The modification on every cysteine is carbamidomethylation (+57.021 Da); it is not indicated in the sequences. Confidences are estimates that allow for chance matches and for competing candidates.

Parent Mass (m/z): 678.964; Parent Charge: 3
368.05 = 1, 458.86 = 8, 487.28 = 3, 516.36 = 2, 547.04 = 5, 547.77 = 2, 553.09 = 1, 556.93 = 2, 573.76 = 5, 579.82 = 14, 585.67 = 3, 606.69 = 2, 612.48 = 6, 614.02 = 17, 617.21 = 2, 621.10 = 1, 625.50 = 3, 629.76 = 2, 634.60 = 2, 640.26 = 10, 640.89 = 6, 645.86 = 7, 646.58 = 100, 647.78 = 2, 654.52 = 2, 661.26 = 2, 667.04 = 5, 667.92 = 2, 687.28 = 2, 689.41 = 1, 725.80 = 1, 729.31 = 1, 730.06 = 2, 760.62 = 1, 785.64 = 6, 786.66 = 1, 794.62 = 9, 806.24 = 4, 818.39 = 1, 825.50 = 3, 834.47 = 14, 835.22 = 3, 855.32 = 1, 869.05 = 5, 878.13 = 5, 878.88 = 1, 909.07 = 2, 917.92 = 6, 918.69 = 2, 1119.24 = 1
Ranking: {"SLS(ph)PLS(ph)GTTDTKAESPAGR": "probable, 85%"}
Elemental formula: C77H133N23O37P2 | Theoretical neutral mass: 2033.8708 Da | Matched intensity: 58% | Bond coverage: 5 of 18 | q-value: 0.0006 | Protein match: Apoptotic chromatin condensation inducer in the nucleus (Acin1, Q9JIX8) | Protein positions: 477-495 | Taxon: Mus musculus | Measured neutral mass: 2033.870 Da
Annotated peaks: [(487.28, "y5"), (458.86, "y9^2+"), (645.86, "y13^2+"), (834.47, "y16^2+"), (917.92, "y17^2+"), (612.48, "y17^3+"), (825.50, "y16-H2O^2+"), (869.05, "y17-H3PO4^2+"), (909.07, "y17-H2O^2+"), (579.82, "y17-H3PO4^3+"), (646.58, "p-H3PO4^3+")]

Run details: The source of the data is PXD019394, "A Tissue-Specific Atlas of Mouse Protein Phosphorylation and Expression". Species sampled: Mus musculus. Conditions of this sample: run type: fraction series; material: testis; extract: phosphopeptides, SCX-IMAC enrichment; fraction: 5. The peptides result from digestion with trypsin. Acquisition: CID on LTQ Orbitrap. MS2 resolution: low (0.5 m/z tolerance).